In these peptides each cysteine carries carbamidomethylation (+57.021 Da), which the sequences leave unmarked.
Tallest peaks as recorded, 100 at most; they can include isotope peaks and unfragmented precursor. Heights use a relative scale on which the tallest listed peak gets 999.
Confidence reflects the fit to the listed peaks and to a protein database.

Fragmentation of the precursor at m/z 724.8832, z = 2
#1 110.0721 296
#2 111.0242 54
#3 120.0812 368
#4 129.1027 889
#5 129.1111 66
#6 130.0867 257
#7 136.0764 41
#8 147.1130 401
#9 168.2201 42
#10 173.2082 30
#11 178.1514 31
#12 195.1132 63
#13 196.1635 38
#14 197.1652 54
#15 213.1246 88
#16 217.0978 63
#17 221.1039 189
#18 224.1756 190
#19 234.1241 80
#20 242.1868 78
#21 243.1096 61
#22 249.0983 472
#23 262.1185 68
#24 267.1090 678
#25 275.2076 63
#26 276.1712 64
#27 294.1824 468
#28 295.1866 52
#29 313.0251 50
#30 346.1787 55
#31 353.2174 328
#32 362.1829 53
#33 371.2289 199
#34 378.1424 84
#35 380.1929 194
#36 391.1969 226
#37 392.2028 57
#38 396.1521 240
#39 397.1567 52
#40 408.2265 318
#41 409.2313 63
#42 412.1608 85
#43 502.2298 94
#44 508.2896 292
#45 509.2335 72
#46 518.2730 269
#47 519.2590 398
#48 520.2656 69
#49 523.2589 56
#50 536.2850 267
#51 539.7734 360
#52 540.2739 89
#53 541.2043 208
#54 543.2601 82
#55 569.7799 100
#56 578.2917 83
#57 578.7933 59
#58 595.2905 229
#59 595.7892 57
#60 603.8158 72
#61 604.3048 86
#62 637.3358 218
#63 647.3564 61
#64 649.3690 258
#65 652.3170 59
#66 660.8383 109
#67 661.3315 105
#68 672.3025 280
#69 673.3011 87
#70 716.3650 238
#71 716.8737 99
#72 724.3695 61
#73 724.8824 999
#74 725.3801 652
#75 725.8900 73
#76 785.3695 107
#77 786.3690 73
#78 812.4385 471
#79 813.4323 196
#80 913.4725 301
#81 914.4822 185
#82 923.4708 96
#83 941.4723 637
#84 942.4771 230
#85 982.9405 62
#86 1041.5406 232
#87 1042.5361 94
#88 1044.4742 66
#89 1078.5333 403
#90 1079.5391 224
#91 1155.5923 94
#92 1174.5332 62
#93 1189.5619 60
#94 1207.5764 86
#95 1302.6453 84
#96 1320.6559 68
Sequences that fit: {"KLEHEYIQNFK": "99%"}
Modifications: none
Explained intensity: 84%
Source protein: Microtubule-associated protein RP/EB family member 1 (MAPRE1, Q15691)
Observed mass: 1447.752 Da
Order not fixed by the main ion series: none
Fragment matches:
- 147.1130: y1
- 294.1824: y2
- 408.2265: y3
- 536.2850: y4
- 649.3690: y5
- 812.4385: y6
- 941.4723: y7
- 1078.5333: y8
- 539.7734: y8(2+)
- 1207.5764: y9
- 604.3048: y9(2+)
- 1320.6559: y10
- 660.8383: y10(2+)
- 242.1868: b2
- 371.2289: b3
- 508.2896: b4
- 637.3358: b5
- 913.4725: b7
- 1041.5406: b8
- 1155.5923: b9
- 578.2917: b9(2+)
- 1302.6453: b10
- 129.1027: y1-18
- 130.0867: y1-17
- 276.1712: y2-18
- 391.1969: y3-17
- 518.2730: y4-18
- 519.2590: y4-17
- 923.4708: y7-18
- 1189.5619: y9-18
- 595.2905: y9-18(2+)
- 652.3170: y10-17(2+)
- 224.1756: b2-18
- 353.2174: b3-18
- 569.7799: b9-17(2+)
- 716.3650: parent-17(2+)
- 724.8824: parent(2+)
- 234.1241: internal-NF-28
- 243.1096: internal-QN
- 249.0983: internal-EH-18
- 262.1185: internal-NF
- 267.1090: internal-EH
- 362.1829: internal-LEH-18
- 378.1424: internal-EHE-18
- 380.1929: internal-LEH
- 396.1521: internal-EHE
- 509.2335: internal-LEHE
- 543.2601: internal-HEYI
- 110.0721: immonium H
- 120.0812: immonium F
- 136.0764: immonium Y
- 295.1866: y2 iso1
- 392.2028: y3-17 iso1
- 397.1567: internal-EHE iso1
- 409.2313: y3 iso1
- 520.2656: y4-17 iso1
- 540.2739: y8(2+) iso1
- 578.7933: b9(2+) iso1
- 595.7892: y9-18(2+) iso1
- 725.3801: parent(2+) iso1
- 914.4822: b7 iso1
- 942.4771: y7 iso1
- 1042.5361: b8 iso1
- 1079.5391: y8 iso1

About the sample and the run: The specimen is from Homo sapiens. Fragmentation by HCD.